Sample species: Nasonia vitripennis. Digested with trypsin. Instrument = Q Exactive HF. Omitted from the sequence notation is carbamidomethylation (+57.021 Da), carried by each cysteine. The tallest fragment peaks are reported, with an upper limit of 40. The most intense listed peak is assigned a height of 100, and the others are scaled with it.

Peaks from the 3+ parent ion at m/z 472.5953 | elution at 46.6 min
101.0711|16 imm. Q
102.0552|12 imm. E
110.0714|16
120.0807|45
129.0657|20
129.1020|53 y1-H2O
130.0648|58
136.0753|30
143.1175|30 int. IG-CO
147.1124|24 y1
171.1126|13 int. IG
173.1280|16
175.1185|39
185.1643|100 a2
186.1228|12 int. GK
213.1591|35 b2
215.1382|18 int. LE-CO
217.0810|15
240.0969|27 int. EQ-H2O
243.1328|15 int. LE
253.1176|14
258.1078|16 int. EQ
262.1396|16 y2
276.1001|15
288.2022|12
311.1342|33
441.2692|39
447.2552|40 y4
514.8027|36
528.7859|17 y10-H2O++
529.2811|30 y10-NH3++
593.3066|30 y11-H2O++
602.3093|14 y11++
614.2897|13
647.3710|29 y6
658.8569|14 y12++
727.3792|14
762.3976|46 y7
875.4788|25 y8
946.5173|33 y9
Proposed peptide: VLEQALDSIGKDK
Confidence in the match: confident
Modified residues: none | Share of listed intensity explained: 62% | Backbone bonds with an ion: 9 of 12 | Order not shown by the fragments: E3-Q4, S8-I9, G10-K11